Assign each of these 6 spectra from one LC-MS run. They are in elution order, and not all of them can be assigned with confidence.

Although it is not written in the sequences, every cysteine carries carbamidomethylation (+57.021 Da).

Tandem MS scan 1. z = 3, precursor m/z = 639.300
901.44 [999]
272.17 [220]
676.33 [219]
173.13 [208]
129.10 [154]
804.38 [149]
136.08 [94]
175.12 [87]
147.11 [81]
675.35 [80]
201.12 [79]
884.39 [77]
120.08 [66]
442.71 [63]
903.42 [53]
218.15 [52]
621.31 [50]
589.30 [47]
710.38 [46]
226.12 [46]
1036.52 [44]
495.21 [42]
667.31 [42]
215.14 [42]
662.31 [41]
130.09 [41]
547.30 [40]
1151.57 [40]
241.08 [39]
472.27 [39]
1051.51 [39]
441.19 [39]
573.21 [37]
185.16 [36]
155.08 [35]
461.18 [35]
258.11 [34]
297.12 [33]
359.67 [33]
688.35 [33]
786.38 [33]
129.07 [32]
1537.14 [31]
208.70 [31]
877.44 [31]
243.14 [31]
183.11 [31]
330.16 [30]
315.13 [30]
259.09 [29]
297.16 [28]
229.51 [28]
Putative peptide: SLEEEGQELPQSADVQ[Deamidated]R (probable, 85%); none of these (outside chance, 15%)
Protein match: Nestin (NES, P48681) | Neutral mass: 1914.878 Da
What each peak is:
901.44 [999] = y8
272.17 [220] = none
676.33 [219] = y6
173.13 [208] = a2
129.10 [154] = none
804.38 [149] = y7
136.08 [94] = none
175.12 [87] = y1
147.11 [81] = none
675.35 [80] = none
201.12 [79] = b2
884.39 [77] = none
120.08 [66] = none
442.71 [63] = y8-NH3++
903.42 [53] = none
218.15 [52] = none
621.31 [50] = none
589.30 [47] = y5
710.38 [46] = none
226.12 [46] = internal-PQ
1036.52 [44] = none
495.21 [42] = none
667.31 [42] = none
215.14 [42] = none
662.31 [41] = none
130.09 [41] = none
547.30 [40] = none
1151.57 [40] = none
241.08 [39] = internal-EE-H2O
472.27 [39] = none
1051.51 [39] = none
441.19 [39] = b4-H2O
573.21 [37] = none
185.16 [36] = none
155.08 [35] = none
461.18 [35] = none
258.11 [34] = internal-QE
297.12 [33] = internal-EGQ-H2O
359.67 [33] = none
688.35 [33] = none
786.38 [33] = y7-H2O
129.07 [32] = none
1537.14 [31] = none
208.70 [31] = none
877.44 [31] = none
243.14 [31] = none
183.11 [31] = b2-H2O
330.16 [30] = b3
315.13 [30] = internal-EGQ
259.09 [29] = internal-EE
297.16 [28] = none
229.51 [28] = none

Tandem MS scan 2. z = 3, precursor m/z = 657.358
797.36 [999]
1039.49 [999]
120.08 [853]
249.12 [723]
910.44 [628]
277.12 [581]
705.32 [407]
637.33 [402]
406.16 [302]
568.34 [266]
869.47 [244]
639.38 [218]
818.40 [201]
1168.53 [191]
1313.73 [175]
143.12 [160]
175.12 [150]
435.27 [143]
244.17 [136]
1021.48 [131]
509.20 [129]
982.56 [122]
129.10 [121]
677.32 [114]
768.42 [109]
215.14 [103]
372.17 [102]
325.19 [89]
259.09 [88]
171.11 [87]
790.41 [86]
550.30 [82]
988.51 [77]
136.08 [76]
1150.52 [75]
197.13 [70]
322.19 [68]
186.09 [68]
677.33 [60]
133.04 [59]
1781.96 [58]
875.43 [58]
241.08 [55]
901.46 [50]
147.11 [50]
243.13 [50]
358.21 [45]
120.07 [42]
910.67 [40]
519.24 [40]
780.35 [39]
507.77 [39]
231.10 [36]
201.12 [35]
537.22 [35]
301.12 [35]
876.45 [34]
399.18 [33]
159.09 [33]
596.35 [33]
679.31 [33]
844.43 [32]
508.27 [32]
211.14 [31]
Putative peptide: VAPE[Methyl]EHPTLLTEAPLNPK (uncertain, 45%); VAPEE[Methyl]HPTLLTEAPLNPK (uncertain, 45%)
The site of the modification is ambiguous.
Neutral mass: 1969.052 Da
What each peak is for the first candidate:
797.36 [999] = none
1039.49 [999] = none
120.08 [853] = none
249.12 [723] = none
910.44 [628] = none
277.12 [581] = none
705.32 [407] = none
637.33 [402] = none
406.16 [302] = none
568.34 [266] = y5
869.47 [244] = y8
639.38 [218] = y6
818.40 [201] = none
1168.53 [191] = none
1313.73 [175] = none
143.12 [160] = a2
175.12 [150] = none
435.27 [143] = none
244.17 [136] = y2
1021.48 [131] = none
509.20 [129] = none
982.56 [122] = y9
129.10 [121] = y1-H2O
677.32 [114] = b6
768.42 [109] = y7
215.14 [103] = none
372.17 [102] = none
325.19 [89] = none
259.09 [88] = none
171.11 [87] = b2
790.41 [86] = none
550.30 [82] = none
988.51 [77] = b9
136.08 [76] = none
1150.52 [75] = none
197.13 [70] = none
322.19 [68] = none
186.09 [68] = none
677.33 [60] = none
133.04 [59] = none
1781.96 [58] = none
875.43 [58] = b8
241.08 [55] = none
901.46 [50] = none
147.11 [50] = y1
243.13 [50] = none
358.21 [45] = y3
120.07 [42] = none
910.67 [40] = none
519.24 [40] = none
780.35 [39] = none
507.77 [39] = none
231.10 [36] = none
201.12 [35] = none
537.22 [35] = none
301.12 [35] = none
876.45 [34] = none
399.18 [33] = none
159.09 [33] = none
596.35 [33] = none
679.31 [33] = none
844.43 [32] = none
508.27 [32] = none
211.14 [31] = none

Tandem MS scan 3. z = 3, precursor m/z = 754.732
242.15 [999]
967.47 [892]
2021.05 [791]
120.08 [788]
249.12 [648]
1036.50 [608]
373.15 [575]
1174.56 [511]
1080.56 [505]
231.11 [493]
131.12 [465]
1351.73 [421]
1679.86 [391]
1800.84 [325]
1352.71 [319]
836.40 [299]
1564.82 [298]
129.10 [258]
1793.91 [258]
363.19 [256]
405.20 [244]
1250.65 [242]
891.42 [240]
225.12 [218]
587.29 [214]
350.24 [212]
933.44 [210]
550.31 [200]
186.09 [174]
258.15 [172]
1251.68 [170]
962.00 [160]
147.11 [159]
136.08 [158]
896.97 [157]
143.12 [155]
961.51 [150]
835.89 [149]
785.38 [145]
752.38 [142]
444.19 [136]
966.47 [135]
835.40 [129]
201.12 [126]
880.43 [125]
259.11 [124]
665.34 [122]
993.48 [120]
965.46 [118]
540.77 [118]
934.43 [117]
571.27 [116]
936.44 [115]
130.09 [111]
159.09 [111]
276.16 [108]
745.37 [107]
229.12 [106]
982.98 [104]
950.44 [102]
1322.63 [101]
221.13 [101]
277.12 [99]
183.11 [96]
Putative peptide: LQVELDNVTGLLSQSDSK[Methyl]SSK (probable, 85%); none of these (outside chance, 15%)
Protein match: Myosin-9 (MYH9, P35579) | Neutral mass: 2261.174 Da
What each peak is:
242.15 [999] = b2
967.47 [892] = y9
2021.05 [791] = y19
120.08 [788] = none
249.12 [648] = none
1036.50 [608] = none
373.15 [575] = none
1174.56 [511] = none
1080.56 [505] = y10
231.11 [493] = none
131.12 [465] = none
1351.73 [421] = y13
1679.86 [391] = y16
1800.84 [325] = none
1352.71 [319] = none
836.40 [299] = none
1564.82 [298] = y15
129.10 [258] = y1-H2O
1793.91 [258] = none
363.19 [256] = none
405.20 [244] = none
1250.65 [242] = y12
891.42 [240] = none
225.12 [218] = b2-NH3
587.29 [214] = none
350.24 [212] = none
933.44 [210] = none
550.31 [200] = y5
186.09 [174] = none
258.15 [172] = internal-VTG
1251.68 [170] = none
962.00 [160] = none
147.11 [159] = y1
136.08 [158] = none
896.97 [157] = y17++
143.12 [155] = none
961.51 [150] = none
835.89 [149] = none
785.38 [145] = none
752.38 [142] = y7
444.19 [136] = none
966.47 [135] = none
835.40 [129] = none
201.12 [126] = none
880.43 [125] = y8
259.11 [124] = none
665.34 [122] = y6
993.48 [120] = none
965.46 [118] = none
540.77 [118] = y10++
934.43 [117] = none
571.27 [116] = none
936.44 [115] = none
130.09 [111] = y1-NH3
159.09 [111] = none
276.16 [108] = none
745.37 [107] = none
229.12 [106] = none
982.98 [104] = none
950.44 [102] = y9-NH3
1322.63 [101] = none
221.13 [101] = none
277.12 [99] = none
183.11 [96] = none

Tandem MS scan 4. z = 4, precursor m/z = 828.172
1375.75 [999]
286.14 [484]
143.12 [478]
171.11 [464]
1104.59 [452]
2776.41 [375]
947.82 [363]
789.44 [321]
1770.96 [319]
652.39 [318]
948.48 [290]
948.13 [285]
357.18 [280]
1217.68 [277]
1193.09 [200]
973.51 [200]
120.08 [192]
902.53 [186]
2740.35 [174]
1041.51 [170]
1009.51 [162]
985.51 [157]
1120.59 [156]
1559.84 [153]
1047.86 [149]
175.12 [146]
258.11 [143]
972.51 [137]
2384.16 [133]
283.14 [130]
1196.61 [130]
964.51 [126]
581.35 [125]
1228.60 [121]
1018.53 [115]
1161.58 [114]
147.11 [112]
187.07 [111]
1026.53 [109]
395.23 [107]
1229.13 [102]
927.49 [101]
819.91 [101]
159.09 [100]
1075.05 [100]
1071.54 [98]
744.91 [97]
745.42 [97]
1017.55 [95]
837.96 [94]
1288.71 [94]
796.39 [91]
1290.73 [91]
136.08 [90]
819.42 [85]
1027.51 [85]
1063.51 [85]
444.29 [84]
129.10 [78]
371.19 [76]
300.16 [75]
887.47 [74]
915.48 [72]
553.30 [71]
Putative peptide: VADALTNAVAHVDDM[Oxidation]PNALSALSDLHAHK[Formyl]LR (probable, 85%); none of these (outside chance, 15%)
Protein match: Hemoglobin subunit alpha (HBA1, P69905) | Neutral mass: 3308.659 Da
What each peak is:
1375.75 [999] = y12
286.14 [484] = b3
143.12 [478] = a2
171.11 [464] = b2
1104.59 [452] = y9
2776.41 [375] = y26-CH4SO
947.82 [363] = none
789.44 [321] = y6
1770.96 [319] = y16
652.39 [318] = y5
948.48 [290] = none
948.13 [285] = none
357.18 [280] = b4
1217.68 [277] = y10
1193.09 [200] = none
973.51 [200] = none
120.08 [192] = none
902.53 [186] = y7
2740.35 [174] = none
1041.51 [170] = none
1009.51 [162] = none
985.51 [157] = none
1120.59 [156] = none
1559.84 [153] = y14
1047.86 [149] = none
175.12 [146] = y1
258.11 [143] = internal-ADA
972.51 [137] = none
2384.16 [133] = y21
283.14 [130] = internal-PNA
1196.61 [130] = none
964.51 [126] = none
581.35 [125] = y4
1228.60 [121] = none
1018.53 [115] = none
1161.58 [114] = none
147.11 [112] = none
187.07 [111] = internal-AD
1026.53 [109] = none
395.23 [107] = y6++
1229.13 [102] = none
927.49 [101] = none
819.91 [101] = none
159.09 [100] = none
1075.05 [100] = none
1071.54 [98] = none
744.91 [97] = y13++
745.42 [97] = none
1017.55 [95] = y8
837.96 [94] = none
1288.71 [94] = y11
796.39 [91] = none
1290.73 [91] = none
136.08 [90] = none
819.42 [85] = none
1027.51 [85] = none
1063.51 [85] = none
444.29 [84] = y3
129.10 [78] = none
371.19 [76] = internal-ADAL
300.16 [75] = internal-DAL
887.47 [74] = none
915.48 [72] = none
553.30 [71] = b6-H2O

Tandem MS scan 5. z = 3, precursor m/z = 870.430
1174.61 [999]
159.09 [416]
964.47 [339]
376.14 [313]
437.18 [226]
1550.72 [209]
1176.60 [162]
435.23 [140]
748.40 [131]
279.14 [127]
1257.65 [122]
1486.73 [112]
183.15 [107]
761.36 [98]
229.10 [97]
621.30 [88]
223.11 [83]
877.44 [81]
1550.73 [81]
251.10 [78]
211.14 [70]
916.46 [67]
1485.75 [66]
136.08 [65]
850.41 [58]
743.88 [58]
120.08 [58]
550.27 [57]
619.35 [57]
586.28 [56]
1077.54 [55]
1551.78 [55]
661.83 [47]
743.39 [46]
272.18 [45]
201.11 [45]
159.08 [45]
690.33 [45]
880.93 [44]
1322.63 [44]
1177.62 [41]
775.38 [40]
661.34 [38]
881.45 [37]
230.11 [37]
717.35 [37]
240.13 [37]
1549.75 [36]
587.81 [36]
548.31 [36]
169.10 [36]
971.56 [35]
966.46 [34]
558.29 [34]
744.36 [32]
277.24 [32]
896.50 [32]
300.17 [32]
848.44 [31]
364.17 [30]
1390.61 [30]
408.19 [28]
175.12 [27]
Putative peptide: SYWLASAAPLPM[Oxidation]MPLSEEAIRPY (uncertain, 45%); SYWLASAAPLPMM[Oxidation]PLSEEAIRPY (uncertain, 40%); SYWLASAAPLP[Oxidation]MMPLSEEAIRPY (outside chance, 10%)
The site of the modification is ambiguous.
Protein match: Collagen alpha-4(IV) chain (COL4A4, P53420) | Neutral mass: 2608.268 Da
What each peak is for the first candidate:
1174.61 [999] = y10
159.09 [416] = immonium W
964.47 [339] = y8
376.14 [313] = internal-PM[Oxidation]M
437.18 [226] = b3
1550.72 [209] = none
1176.60 [162] = none
435.23 [140] = y3
748.40 [131] = y6
279.14 [127] = y2
1257.65 [122] = none
1486.73 [112] = none
183.15 [107] = internal-PL-CO
761.36 [98] = b7-H2O
229.10 [97] = internal-MP
621.30 [88] = b5
223.11 [83] = a2
877.44 [81] = y7
1550.73 [81] = none
251.10 [78] = b2
211.14 [70] = internal-PL
916.46 [67] = none
1485.75 [66] = y13-CH4SO
136.08 [65] = immonium Y
850.41 [58] = b8
743.88 [58] = none
120.08 [58] = none
550.27 [57] = b4
619.35 [57] = y5
586.28 [56] = none
1077.54 [55] = y9
1551.78 [55] = none
661.83 [47] = none
743.39 [46] = none
272.18 [45] = internal-WL-CO
201.11 [45] = internal-MP-CO
159.08 [45] = internal-AS
690.33 [45] = b6-H2O
880.93 [44] = none
1322.63 [44] = none
1177.62 [41] = none
775.38 [40] = y13++
661.34 [38] = none
881.45 [37] = none
230.11 [37] = internal-ASA
717.35 [37] = none
240.13 [37] = internal-AAP
1549.75 [36] = y13
587.81 [36] = y10++
548.31 [36] = y4
169.10 [36] = none
971.56 [35] = none
966.46 [34] = none
558.29 [34] = none
744.36 [32] = none
277.24 [32] = none
896.50 [32] = none
300.17 [32] = internal-WL
848.44 [31] = none
364.17 [30] = none
1390.61 [30] = none
408.19 [28] = none
175.12 [27] = none

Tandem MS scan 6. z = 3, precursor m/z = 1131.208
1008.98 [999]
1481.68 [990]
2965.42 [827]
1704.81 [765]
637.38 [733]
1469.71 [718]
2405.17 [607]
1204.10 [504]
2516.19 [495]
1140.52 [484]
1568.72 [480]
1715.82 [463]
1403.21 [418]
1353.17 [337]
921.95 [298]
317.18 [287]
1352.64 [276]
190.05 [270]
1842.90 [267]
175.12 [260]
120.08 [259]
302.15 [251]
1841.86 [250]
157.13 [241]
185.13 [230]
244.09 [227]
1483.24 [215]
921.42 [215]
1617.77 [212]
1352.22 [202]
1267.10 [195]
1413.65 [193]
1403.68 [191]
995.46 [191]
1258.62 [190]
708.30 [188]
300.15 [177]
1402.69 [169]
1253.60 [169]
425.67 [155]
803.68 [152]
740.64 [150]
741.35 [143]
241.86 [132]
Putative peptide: no confident match
Neutral mass: 3390.602 Da

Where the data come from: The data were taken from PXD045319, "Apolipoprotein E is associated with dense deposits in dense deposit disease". The sample comes from Homo sapiens. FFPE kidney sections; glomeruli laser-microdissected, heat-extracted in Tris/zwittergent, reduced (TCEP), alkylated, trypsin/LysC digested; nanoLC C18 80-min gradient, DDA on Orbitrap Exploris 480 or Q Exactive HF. Sample conditions: material: laser-microdissected glomeruli (FFPE kidney biopsy). Protein digestion was performed with trypsin.